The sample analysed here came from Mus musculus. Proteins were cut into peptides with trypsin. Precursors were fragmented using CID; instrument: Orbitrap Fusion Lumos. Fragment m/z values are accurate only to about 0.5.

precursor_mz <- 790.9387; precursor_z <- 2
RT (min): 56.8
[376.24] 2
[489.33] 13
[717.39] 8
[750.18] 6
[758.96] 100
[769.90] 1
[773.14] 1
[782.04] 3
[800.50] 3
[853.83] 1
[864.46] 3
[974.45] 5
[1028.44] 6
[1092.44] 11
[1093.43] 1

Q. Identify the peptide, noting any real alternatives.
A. (tmt)-SREDM(ox)IDIK(tmt), 99%

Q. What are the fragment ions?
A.
376.24  y1
489.33  y2
1092.44  b7
782.04  p-H2O(2+)
1093.43  b7 13C

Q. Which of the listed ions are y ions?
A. y1 and y2.

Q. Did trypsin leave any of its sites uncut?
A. After R2; 1 in total.